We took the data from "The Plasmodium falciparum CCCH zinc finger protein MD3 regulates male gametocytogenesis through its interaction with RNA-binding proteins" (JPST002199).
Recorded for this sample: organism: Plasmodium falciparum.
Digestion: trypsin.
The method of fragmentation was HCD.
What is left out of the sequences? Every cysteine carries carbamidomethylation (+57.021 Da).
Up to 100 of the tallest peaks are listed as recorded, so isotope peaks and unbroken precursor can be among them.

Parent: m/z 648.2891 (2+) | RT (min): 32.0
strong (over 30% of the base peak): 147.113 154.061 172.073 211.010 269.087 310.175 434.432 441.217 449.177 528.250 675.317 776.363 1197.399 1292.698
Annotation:
147.11,y1 +K
310.18,y2 +Y
441.22,y3 +M
528.25,y4 +S
675.32,y5 +F
776.36,y6 +T
172.07,b2 +NG
154.06,b2-H2O
269.09,b3-NH3
Likeliest peptide: NGNSFTFSMYK, 0.99
Mods: none
Monoisotopic mass: 1294.5652 Da
Mass error: -1.2 ppm
Share of listed intensity explained: 69%
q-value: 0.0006
Neutral mass: 1294.564 Da
Residues the ladder does not order: N1-G2, N3-F5